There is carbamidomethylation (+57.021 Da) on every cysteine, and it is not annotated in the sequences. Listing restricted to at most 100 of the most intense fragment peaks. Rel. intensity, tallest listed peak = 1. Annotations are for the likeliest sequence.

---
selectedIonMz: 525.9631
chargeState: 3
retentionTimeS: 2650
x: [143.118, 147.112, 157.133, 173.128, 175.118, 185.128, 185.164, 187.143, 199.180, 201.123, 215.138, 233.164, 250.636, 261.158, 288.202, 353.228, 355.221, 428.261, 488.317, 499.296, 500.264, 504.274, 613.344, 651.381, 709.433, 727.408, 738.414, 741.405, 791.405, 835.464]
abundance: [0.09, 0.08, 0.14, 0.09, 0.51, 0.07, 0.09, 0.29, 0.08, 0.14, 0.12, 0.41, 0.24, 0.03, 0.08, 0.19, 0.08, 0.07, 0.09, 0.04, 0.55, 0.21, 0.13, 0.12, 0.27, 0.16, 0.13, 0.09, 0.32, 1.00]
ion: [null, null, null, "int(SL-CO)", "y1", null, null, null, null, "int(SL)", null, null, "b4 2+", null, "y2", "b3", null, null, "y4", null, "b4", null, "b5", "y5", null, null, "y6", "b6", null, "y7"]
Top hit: RPVM(ox)LQPSYSLLR [0.99]
Calculated mass: 1574.8603 Da
Intensity explained: 57%
Stretches of unproven order: R1-V3, S10-L11

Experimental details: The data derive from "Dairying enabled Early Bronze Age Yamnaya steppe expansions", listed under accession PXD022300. Sample conditions: organism: Homo sapiens; material: dental calculus (ancient). Enzymatic digestion was performed using trypsin. Instrument: Q Exactive HF.